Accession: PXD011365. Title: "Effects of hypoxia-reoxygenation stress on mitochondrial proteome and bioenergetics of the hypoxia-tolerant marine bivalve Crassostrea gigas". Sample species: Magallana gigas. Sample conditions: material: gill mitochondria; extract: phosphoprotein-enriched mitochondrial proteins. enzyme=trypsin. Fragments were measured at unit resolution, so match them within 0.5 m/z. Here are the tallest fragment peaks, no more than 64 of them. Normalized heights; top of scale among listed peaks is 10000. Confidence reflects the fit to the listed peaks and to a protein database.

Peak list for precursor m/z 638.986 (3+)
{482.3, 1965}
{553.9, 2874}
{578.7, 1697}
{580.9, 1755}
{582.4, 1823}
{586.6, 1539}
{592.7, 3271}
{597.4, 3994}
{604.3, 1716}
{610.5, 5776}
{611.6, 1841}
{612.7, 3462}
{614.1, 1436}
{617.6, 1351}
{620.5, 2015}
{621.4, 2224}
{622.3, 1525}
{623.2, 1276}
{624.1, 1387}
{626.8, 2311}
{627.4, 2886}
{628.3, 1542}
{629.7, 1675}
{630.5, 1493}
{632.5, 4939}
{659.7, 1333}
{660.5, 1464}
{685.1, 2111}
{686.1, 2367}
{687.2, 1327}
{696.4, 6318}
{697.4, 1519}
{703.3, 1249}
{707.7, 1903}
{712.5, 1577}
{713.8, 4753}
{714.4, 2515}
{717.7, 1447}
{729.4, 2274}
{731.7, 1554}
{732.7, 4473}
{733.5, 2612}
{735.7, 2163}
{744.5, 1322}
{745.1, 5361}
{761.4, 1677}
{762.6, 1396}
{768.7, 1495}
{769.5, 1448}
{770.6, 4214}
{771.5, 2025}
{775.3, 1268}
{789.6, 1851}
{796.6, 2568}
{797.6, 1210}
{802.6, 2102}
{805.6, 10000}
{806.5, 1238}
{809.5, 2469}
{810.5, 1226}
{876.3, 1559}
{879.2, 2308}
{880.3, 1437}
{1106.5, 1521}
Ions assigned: 482.3 = y4 | 553.9 = b11²⁺ | 597.4 = y5 | 610.5 = b12²⁺ | 696.4 = y6 | 697.4 = y6 M+1 | 717.7 = b14²⁺ | 775.3 = b8 | 805.6 = y15²⁺ | 809.5 = y7 | 810.5 = y7 M+1 | 879.2 = y16²⁺ | 1106.5 = b11
ID: SAFPEGADIFALVDSTFK [0.99]
Elemental formula: C89H131N19O28 | Cleavages seen: 7 of 17 | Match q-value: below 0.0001